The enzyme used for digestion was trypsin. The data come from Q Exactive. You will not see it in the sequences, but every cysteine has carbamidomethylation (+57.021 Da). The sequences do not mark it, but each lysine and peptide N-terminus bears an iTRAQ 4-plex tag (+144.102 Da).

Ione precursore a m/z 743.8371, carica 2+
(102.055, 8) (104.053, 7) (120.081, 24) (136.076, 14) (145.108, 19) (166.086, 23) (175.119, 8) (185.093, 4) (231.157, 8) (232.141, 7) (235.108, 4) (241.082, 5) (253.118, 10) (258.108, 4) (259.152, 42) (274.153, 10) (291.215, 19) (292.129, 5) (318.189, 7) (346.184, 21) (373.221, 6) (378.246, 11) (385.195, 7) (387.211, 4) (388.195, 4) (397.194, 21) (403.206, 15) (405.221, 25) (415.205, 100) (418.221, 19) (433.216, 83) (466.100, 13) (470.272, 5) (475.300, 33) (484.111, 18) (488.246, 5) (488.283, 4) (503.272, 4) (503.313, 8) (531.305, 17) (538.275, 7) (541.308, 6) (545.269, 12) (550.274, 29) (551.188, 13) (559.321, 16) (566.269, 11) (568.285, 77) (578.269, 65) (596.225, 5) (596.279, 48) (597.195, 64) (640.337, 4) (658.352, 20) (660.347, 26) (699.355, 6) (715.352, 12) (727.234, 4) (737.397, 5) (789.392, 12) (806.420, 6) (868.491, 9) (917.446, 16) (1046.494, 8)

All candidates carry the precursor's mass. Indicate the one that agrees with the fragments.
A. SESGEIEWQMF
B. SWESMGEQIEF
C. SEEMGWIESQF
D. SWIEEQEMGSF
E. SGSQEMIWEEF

D, namely SWIEEQEMGSF.

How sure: high, 99%
Matched peaks:
y1 166.086
y2 253.118
b1 232.141
b2 418.221
b3 531.305
b4 660.347
b5 789.392
b6 917.446
b7 1046.494
y2-H2O 235.108
y3-H2O 292.129
a3 503.313
E immonium 102.055
M immonium 104.053
F immonium 120.081
cleaved tag 145.108